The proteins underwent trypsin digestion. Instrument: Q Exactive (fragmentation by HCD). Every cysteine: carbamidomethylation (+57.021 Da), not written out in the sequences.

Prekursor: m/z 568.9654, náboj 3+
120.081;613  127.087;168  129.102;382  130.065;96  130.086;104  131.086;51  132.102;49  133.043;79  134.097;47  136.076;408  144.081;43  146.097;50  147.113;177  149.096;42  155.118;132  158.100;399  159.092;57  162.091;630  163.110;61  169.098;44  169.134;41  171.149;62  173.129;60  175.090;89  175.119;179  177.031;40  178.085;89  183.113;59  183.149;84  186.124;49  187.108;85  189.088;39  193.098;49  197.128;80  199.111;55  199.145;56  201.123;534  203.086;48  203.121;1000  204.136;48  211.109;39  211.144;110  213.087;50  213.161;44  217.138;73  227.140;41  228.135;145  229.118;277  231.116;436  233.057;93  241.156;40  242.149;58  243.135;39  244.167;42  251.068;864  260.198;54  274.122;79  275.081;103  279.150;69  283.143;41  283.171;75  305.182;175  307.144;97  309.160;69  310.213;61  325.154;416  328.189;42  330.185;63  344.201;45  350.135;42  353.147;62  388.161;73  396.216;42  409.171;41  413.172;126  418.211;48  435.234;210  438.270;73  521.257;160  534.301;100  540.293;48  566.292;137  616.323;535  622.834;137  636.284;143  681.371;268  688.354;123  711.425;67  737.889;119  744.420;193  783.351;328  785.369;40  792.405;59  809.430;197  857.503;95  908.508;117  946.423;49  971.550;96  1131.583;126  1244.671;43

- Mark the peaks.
  175.119 (y1 +R); 616.323 (y5); 744.420 (y6 +K); 857.503 (y7 +L); 971.550 (y8 +N); 1131.583 (y9 +C); 566.292 (y9^2+); 1244.671 (y10 +L); 622.834 (y10^2+); 688.354 (y11^2+ +M); 737.889 (y12^2+ +V); 231.116 (b2 +MV); 330.185 (b3 +V); 203.121 (a2); 344.201 (internal-VML); 133.043 (immonium C(cam))

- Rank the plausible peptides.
  MVVMLCNLKPVNMR
ID confidence: 99%
Next best: none